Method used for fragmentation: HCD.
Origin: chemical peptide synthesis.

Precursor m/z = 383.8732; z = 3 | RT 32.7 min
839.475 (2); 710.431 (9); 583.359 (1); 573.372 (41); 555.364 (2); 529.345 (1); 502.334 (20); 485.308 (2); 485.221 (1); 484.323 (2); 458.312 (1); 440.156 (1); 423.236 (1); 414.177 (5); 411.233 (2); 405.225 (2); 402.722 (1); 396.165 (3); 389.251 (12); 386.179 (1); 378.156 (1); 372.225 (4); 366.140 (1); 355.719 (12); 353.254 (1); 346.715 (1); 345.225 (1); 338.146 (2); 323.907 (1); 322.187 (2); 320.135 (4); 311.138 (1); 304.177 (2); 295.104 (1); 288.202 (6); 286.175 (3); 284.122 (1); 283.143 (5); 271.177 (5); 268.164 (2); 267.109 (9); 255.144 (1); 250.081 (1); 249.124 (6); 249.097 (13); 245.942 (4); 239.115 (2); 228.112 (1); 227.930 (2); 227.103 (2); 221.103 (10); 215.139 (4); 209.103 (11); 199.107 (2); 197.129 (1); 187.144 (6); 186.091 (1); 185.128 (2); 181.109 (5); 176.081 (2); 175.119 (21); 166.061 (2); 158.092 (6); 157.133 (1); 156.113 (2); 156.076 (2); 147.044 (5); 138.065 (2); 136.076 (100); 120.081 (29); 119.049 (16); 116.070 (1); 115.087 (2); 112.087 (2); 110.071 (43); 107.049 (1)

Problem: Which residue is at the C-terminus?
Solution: Arginine, written R.

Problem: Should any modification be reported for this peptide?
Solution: None to report.

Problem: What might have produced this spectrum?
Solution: YFEHALTLR
Confidence in the match: very high, 99%

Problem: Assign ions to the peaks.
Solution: 175.119 (y1), 288.202 (y2), 389.251 (y3), 502.334 (y4), 573.372 (y5), 710.431 (y6), 355.719 (y6^2), 839.475 (y7), 311.138 (b2), 158.092 (y1-NH3), 271.177 (y2-NH3), 372.225 (y3-NH3), 484.323 (y4-H2O), 485.308 (y4-NH3), 555.364 (y5-H2O), 346.715 (y6-H2O^2), 411.233 (y7-H2O^2), 283.143 (a2), 157.133 (int AL-CO), 181.109 (int HA-CO), 185.128 (int AL), 187.144 (int LT-CO), 197.129 (int LT-H2O), 209.103 (int HA), 215.139 (int LT), 239.115 (int EH-CO), 249.097 (int EH-H2O), 267.109 (int EH), 268.164 (int ALT-H2O), 286.175 (int ALT), 320.135 (int EHA-H2O), 322.187 (int HAL), 338.146 (int EHA), 396.165 (int FEH-H2O), 414.177 (int FEH), 423.236 (int HALT), 110.071 (Imm-H), 112.087 (Imm-R-NH3), 120.081 (Imm-F), 136.076 (Imm-Y)